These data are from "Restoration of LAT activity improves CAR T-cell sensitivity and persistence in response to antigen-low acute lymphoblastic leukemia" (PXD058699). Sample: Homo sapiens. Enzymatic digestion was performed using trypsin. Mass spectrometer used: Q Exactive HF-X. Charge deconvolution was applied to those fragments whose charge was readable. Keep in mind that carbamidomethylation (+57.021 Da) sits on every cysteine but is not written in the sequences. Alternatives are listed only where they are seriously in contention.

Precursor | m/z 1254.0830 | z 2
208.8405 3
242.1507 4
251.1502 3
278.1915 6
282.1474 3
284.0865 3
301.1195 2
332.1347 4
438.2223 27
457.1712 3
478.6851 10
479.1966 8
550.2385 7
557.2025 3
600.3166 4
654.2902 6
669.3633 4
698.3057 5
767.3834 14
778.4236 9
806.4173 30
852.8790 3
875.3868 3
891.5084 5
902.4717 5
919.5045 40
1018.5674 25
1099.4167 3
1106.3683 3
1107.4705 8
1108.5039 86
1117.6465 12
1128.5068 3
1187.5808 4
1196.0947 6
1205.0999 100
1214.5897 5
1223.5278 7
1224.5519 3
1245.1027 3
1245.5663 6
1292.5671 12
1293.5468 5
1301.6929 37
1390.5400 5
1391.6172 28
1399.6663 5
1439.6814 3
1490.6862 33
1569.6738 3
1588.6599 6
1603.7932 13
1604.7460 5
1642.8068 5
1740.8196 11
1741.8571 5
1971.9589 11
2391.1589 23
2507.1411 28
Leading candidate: LQELNAHIVVS[+79.9663]DPEDITDCPR[+6.0201], probability 0.99
Precursor error: +0.3 ppm
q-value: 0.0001
From protein: Serine/threonine-protein kinase N2 (PKN2, Q16513)
Position in protein: 100-120
Organism: Homo sapiens
Precursor neutral mass: 2506.151 Da
Explained peaks:
1205.10 parent-98^2
1108.50 y9
919.50 b8
1301.69 b12-98
1490.69 y13-98
806.42 b7
1391.62 y12-98
438.22 y3
1018.57 b9
767.38 y6
1603.79 y14-98
1117.65 b10
1292.57 y11-98
1971.96 b18-98
1740.82 y15-98
778.42 a7
1223.53 y10
1588.66 y13
1245.57 parent-17^2
278.19 y2
654.29 y5
1642.81 b15-98
891.51 a8
1390.54 y11
902.47 b8-17
1399.67 b12
242.15 b2
669.36 b6
251.15 internal HI